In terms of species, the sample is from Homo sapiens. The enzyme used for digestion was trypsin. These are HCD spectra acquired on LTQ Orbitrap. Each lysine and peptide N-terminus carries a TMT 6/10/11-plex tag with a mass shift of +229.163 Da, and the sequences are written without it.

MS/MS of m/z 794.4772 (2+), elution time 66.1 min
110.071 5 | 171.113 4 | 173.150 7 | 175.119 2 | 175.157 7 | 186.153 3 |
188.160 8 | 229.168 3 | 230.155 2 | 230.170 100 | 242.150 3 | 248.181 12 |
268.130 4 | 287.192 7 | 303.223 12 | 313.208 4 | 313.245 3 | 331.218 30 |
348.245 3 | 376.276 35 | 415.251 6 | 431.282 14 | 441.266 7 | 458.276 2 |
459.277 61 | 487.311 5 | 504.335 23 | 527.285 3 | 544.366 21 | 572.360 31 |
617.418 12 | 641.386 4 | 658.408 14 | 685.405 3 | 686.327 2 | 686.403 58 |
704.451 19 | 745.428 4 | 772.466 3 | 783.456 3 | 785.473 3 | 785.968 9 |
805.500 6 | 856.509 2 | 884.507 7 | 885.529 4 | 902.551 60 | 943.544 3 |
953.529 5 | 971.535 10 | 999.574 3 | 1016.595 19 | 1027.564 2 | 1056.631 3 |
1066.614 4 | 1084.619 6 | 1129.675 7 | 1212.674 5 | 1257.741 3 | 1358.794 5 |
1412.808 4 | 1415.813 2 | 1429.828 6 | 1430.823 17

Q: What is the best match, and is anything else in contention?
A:
* TQLNPTSLQK 99%

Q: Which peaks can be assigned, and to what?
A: 376.276 [y1] | 504.335 [y2] | 617.418 [y3] | 704.451 [y4] | 805.500 [y5] | 902.551 [y6] | 1016.595 [y7] | 1129.675 [y8] | 1257.741 [y9] | 331.218 [b1] | 459.277 [b2] | 572.360 [b3] | 686.403 [b4] | 783.456 [b5] | 884.507 [b6] | 971.535 [b7] | 1084.619 [b8] | 1212.674 [b9] | 487.311 [y2-NH3] | 885.529 [y6-NH3] | 999.574 [y7-NH3] | 441.266 [b2-H2O] | 953.529 [b7-H2O] | 1066.614 [b8-H2O] | 303.223 [a1] | 431.282 [a2] | 544.366 [a3] | 658.408 [a4] | 856.509 [a6] | 943.544 [a7] | 1056.631 [a8] | 785.473 [precursor-H2O^2+] | 785.968 [precursor-NH3^2+] | 242.150 [internal QL] | 527.285 [internal PTSLQ] | 230.170 [tag ion]